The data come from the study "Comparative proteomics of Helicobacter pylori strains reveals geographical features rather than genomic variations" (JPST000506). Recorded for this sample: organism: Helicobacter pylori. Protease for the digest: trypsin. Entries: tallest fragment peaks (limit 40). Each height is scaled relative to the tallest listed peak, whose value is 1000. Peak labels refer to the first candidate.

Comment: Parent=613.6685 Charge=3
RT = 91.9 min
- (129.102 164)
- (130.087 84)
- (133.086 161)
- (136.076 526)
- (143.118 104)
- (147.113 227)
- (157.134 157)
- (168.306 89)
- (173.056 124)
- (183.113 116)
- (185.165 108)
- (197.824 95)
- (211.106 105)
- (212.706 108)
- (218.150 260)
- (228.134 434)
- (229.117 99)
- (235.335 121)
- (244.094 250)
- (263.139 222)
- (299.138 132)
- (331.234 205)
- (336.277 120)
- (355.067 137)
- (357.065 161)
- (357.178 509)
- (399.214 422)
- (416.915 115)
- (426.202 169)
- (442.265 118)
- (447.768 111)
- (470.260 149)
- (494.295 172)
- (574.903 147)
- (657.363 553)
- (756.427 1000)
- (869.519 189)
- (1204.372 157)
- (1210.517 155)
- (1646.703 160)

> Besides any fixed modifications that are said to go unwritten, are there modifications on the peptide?
Negative.

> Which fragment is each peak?
756.427 [y6], 657.363 [y5], 136.076 [Y immonium], 357.178 [b3], 228.134 [b2], 218.150 [y2], 244.094 [internal NE], 147.113 [y1], 263.139 [internal VY], 331.234 [y3], 869.519 [y7], 494.295 [y4], 426.202 [internal VYY], 129.102 [y1-18], 470.260 [b4], 442.265 [a4], 211.106 [b2-17], 229.117 [internal LD], 130.087 [y1-17]

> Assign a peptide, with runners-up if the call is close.
LNEILDSNAIVYYLAK
Posterior probability: 0.99

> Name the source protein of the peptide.
Flagellar motor switch protein FliN (B0X64_01125, A0A083YFY6, Helicobacter pylori), residues 106 to 121 (other genes whose proteins hold it: 3).

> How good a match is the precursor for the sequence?
Error in ppm: +0.6 (calculated m/z 613.6681).

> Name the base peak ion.
The ion y6 accounts for m/z 756.427: the last 6 residues (VYYLAK), charge 1+.

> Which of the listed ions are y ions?
y1, y2, y3, y4, y5, y6 and y7.